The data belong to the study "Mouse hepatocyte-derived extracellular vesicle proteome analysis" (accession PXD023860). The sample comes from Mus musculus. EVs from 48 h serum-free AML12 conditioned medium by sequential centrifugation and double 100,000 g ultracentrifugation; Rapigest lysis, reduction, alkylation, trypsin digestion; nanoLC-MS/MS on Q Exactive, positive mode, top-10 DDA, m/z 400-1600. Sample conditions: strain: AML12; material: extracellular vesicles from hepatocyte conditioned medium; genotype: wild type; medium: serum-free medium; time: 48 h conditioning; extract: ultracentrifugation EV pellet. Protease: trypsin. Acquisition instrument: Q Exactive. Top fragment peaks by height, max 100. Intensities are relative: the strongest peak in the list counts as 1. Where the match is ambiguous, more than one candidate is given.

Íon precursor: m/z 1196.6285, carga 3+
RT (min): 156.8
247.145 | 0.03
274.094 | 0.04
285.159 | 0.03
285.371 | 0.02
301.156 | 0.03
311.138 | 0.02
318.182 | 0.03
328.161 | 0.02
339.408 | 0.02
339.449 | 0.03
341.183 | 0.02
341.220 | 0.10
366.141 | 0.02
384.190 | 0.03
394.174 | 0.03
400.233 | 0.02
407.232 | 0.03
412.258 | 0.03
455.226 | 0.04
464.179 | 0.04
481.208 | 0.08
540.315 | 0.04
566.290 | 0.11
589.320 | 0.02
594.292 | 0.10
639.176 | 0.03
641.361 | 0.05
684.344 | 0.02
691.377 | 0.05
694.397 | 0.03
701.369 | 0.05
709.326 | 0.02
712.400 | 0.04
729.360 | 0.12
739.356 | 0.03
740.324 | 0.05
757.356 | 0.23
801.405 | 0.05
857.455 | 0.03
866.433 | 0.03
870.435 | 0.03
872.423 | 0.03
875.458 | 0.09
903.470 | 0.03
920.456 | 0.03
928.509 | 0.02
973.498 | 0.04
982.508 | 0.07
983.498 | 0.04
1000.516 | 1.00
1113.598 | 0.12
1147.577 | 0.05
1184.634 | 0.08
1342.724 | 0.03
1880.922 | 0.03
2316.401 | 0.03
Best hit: VIQAQTAYSANPASQAFVLVDASAALPPDGNLYPK
Estimated probability: 90%
Mods: none
Theoretical neutral mass: 3586.8308 Da
Error: +9.2 ppm
Bond coverage: 14 of 34
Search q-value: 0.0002
Protein match: Syntenin-1 (Sdcbp, O08992)
Residues: 15-49
Organism: Mus musculus
Neutral mass: 3586.864 Da
Order not fixed by the main ion series: V1-Q3, S9-N11, P12-A22, S23-A24, P28-D29, G30-L32, Y33-K35
Fragment matches: 1000.52 (y9) | 1113.60 (y10) | 594.29 (PPDGNL internal) | 341.22 (b3) | 875.46 (b8) | 481.21 (PPDGN internal) | 1184.63 (y11) | 982.51 (y9-H2O) | 1147.58 (b11) | 691.38 (y6) | 641.36 (b6) | 712.40 (b7) | 540.32 (b5) | 455.23 (PASQA internal) | 983.50 (y9-NH3) | 384.19 (PASQ internal) | 318.18 (AFV internal) | 412.26 (b4) | 694.40 (b7-H2O) | 903.47 (y8) | 407.23 (y3) | 1342.72 (y13) | 247.15 (FV internal) | 285.16 (GNL internal) | 857.46 (b8-H2O) | 328.16 (QAQ internal)